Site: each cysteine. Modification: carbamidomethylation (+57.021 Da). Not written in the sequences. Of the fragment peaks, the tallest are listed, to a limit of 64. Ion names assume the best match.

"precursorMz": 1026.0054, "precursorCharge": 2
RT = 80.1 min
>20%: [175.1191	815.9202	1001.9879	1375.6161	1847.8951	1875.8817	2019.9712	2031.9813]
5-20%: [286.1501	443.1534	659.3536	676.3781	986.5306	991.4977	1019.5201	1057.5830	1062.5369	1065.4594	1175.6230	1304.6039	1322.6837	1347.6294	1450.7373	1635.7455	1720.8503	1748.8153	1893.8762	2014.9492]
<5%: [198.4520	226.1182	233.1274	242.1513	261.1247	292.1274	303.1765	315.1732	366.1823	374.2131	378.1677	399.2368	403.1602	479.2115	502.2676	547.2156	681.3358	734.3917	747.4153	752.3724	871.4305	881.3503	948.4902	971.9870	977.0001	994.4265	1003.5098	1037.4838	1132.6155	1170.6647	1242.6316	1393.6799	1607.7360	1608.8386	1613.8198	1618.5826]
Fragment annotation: y1 +R at 175.1191, y2 +Q at 303.1765, y5 +PYL at 676.3781, y6 +A at 747.4153, y9 +PAA at 986.5306, y10 +A at 1057.5830, y11 +L at 1170.6647, y15 at 1608.8386, b3 +FGS at 292.1274, b4 +E[Cation:Na] at 443.1534, b8 at 881.3503, b9 +L at 994.4265, b10 +A at 1065.4594, b13 +PAA at 1304.6039, b14 +A at 1375.6161, b16 +PY at 1635.7455, b17 +L at 1748.8153, y2-NH3 at 286.1501, y3-NH3 at 399.2368, y5-NH3 at 659.3536, y16-H2O++ at 871.4305, a14 at 1347.6294, int PYLQ at 502.2676
Ranking:
* FGSEYGAFLAPAAAPYLQR and a sodium ion in place of a proton (+21.982 Da), position not fixed by the fragments: highly likely, 90%
Source protein: TNT domain-containing protein (SMACR_01206, A0A8S8ZUK3)
Measured neutral mass: 2049.996 Da

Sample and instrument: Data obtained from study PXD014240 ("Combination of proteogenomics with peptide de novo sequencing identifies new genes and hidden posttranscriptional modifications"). Biological source: Sordaria macrospora. Peptides were generated by digestion with trypsin.